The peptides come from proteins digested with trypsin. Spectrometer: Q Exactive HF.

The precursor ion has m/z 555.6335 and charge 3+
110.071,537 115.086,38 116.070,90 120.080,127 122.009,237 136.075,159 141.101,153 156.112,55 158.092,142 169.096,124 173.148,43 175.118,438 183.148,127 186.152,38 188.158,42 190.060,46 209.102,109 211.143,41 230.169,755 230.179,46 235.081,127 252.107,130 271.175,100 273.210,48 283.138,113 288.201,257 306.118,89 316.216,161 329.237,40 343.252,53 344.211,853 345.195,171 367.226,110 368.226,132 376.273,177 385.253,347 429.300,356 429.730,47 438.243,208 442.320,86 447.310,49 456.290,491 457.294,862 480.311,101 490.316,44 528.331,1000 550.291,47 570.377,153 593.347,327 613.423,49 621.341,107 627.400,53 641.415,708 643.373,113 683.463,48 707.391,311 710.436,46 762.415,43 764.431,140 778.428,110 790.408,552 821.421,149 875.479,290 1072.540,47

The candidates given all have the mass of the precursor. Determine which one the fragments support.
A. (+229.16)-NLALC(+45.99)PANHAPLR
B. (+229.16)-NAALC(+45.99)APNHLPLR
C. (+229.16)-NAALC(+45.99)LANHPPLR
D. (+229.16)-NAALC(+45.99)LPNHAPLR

Answer: A ((+229.16)-NLALC(+45.99)PANHAPLR). The number of matched b and y ions is 15 for A, 4 for B, 4 for C and 8 for D.

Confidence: very high, 99%
Identified fragments:
110.071,immonium H
141.101,int PA-CO
158.092,y1-NH3+
169.096,int PA
175.118,y1+
183.148,int PL-CO
209.102,int HA
211.143,int PL
230.169,intact tag
252.107,int NH
271.175,y2-NH3+
283.138,int PAN
288.201,y2+
316.216,a1+
344.211,b1+
368.226,y3-NH3+
385.253,y3+
429.300,a2+
429.730,y8-NH3++
438.243,y8++
456.290,y4+
457.294,b2+
528.331,b3+
593.347,y5+
613.423,a4+
641.415,b4+
707.391,y6+
762.415,a5+
778.428,y7+
790.408,b5+
875.479,y8+
1072.540,b8+